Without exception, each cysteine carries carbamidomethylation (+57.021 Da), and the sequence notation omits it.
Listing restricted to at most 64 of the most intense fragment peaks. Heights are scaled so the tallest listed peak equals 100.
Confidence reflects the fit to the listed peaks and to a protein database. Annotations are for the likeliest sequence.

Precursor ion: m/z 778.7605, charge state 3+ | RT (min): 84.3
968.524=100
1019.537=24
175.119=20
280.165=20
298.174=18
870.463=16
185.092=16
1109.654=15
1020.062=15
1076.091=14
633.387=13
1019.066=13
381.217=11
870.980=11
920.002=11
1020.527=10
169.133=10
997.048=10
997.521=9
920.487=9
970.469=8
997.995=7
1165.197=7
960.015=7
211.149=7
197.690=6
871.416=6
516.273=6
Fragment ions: {"y1": 175.119, "b2": 185.092, "b3-H2O": 280.165, "b3": 298.174, "b4-H2O": 381.217, "y12++": 633.387, "y16++": 870.463, "y17++": 920.002, "y18-NH3++": 960.015, "y18++": 968.524, "y11": 1109.654}
Match: SPLTPVTEEDRPVVEAAAALIR
Reliability: high, 90%
Calculated mass: 2333.2591 Da
Precursor mass error: +0.3 ppm
Bonds covered: 8 of 21
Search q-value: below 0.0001
Species: Streptococcus pneumoniae
Neutral mass: 2333.260 Da
Stretches of unproven order: S1-P2, T7-D10, P12-I21

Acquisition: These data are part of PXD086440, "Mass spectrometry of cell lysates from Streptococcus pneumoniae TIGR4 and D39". The study's record names Streptococcus pneumoniae TIGR4 and Streptococcus pneumoniae D39. Sample conditions: strain: TIGR4; genotype: wild type; material: cell lysate; extract: size-exclusion fractions 4-5, >10 kDa, SDS-PAGE band. Protease: trypsin. Analysis was carried out on Q Exactive HF.